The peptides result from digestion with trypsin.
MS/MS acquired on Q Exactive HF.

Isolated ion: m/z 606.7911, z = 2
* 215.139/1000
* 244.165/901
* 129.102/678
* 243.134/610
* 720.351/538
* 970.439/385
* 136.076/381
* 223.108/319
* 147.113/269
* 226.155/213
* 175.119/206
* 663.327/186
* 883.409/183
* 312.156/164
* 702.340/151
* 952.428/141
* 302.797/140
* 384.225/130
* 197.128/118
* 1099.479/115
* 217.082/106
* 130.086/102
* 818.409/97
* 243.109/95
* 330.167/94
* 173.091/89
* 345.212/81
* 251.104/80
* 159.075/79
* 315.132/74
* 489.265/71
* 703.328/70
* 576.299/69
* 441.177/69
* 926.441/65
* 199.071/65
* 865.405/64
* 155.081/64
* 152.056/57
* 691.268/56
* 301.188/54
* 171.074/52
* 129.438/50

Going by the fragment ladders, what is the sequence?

From precursor m/z 606.7911 and charge 2+, the neutral mass comes to 1211.568 Da.

y ladder from the C-terminus, baseline water + proton = 19.018:
y1 147.113: +128.095 = K
y2 244.165: +97.052 = P
y3 345.212: +101.047 = T
y5 489.265: +144.053 = possibly G + S (order not shown)
y6 576.299: +87.034 = S
y7 663.327: +87.028 = S
y8 720.351: +57.024 = G
y9 883.409: +163.058 = Y
y10 970.439: +87.030 = S
y11 1099.479: +129.040 = E
Subtract the last y ion from the whole peptide (MH+): 113.10 = L/I

b series, N-terminal residue first, counted from a proton (1.007):
b2 243.134: +242.127 = possibly E + L/I, or K + N (order not shown)
b3 330.167: +87.033 = S

From these steps alone: LESYGSS[144.053 Da]TPK. Read L as L or I.

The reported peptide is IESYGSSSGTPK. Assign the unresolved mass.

The gap of 144.053 is SG, calculated 144.053.
Whole peptide: calculated 1211.567 Da, measured 1211.568.

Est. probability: 99%
Peak assignments:
| m/z | ion |
|---|---|
| 147.113 | y1 |
| 244.165 | y2 |
| 345.212 | y3 |
| 489.265 | y5 |
| 576.299 | y6 |
| 663.327 | y7 |
| 720.351 | y8 |
| 883.409 | y9 |
| 970.439 | y10 |
| 1099.479 | y11 |
| 243.134 | b2 |
| 330.167 | b3 |
| 129.102 | y1-H2O |
| 130.086 | y1-NH3 |
| 226.155 | y2-H2O |
| 384.225 | y4-H2O |
| 702.340 | y8-H2O |
| 703.328 | y8-NH3 |
| 865.405 | y9-H2O |
| 952.428 | y10-H2O |
| 312.156 | b3-H2O |
| 215.139 | a2 |
| 159.075 | internal GT |
| 199.071 | internal ES-H2O |
| 217.082 | internal ES |
| 223.108 | internal SY-CO |
| 251.104 | internal SY |
| 136.076 | imm. Y |